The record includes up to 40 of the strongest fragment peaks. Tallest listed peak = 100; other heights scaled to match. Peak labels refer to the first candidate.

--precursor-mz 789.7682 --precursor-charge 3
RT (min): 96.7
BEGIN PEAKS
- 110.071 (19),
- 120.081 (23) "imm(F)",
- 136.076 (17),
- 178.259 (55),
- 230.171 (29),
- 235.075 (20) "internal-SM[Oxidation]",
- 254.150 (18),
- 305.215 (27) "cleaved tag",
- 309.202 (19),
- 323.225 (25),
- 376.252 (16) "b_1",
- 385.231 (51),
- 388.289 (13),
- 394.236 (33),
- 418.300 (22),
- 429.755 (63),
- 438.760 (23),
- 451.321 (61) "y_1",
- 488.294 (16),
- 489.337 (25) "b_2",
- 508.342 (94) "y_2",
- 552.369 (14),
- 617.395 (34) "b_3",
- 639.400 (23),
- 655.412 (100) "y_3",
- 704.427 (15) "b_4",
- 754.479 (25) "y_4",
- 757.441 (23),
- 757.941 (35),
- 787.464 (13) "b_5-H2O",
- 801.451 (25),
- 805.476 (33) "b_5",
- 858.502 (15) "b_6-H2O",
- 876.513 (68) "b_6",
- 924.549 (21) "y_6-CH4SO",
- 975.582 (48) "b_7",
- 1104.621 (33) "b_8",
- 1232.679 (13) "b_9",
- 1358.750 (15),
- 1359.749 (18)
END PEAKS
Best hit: [TMTpro]-ALQSTAVEQFSM[Oxidation]VFGK[TMTpro]
Posterior probability: 0.99
Also possible: -
Mods: a TMTpro tag on the N-terminus, oxidation on M12 and a TMTpro tag on K16 | Monoisotopic mass: 2366.2801 Da | Explained intensity: 55% | Bond coverage: 13 of 15 | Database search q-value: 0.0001 | Protein match: Atypical kinase COQ8A, mitochondrial (Coq8a, Q60936) | Position in protein: 42-57 | Taxon: Mus musculus | Order taken from the database: F10-M12

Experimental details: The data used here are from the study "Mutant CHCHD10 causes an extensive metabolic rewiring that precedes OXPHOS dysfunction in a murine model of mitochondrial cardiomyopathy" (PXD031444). The sample under study is from Mus musculus. Digest: trypsin. The instrument was Orbitrap Fusion Lumos, and the fragmentation method was HCD.